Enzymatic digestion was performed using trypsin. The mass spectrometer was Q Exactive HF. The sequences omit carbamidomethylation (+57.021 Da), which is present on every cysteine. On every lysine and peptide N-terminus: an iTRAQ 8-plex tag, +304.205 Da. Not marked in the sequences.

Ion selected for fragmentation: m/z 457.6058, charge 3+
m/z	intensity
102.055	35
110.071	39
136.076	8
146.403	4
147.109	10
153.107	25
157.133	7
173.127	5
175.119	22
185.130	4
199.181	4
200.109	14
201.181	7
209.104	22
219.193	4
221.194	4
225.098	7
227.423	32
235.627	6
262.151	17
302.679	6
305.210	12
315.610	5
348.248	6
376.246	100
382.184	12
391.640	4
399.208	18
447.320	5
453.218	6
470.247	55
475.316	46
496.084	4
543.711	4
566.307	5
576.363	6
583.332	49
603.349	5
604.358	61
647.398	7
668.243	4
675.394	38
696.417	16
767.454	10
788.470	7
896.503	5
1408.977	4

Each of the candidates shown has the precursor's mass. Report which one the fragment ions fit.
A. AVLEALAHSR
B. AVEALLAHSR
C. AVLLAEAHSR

B.

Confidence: confident, 99%
Ion assignments: y1 175.119 | y2 262.151 | y3 399.208 | y3++ 200.109 | y4 470.247 | y4++ 235.627 | y5 583.332 | y6 696.417 | y7 767.454 | y8 896.503 | b1 376.246 | b2 475.316 | b3 604.358 | b4 675.394 | b5 788.470 | y3-NH3 382.184 | y4-NH3 453.218 | y5-NH3 566.307 | a1 348.248 | a2 447.320 | a3 576.363 | internal AL-CO 157.133 | internal AL 185.130 | internal AH 209.104 | internal HS 225.098 | E immonium 102.055 | H immonium 110.071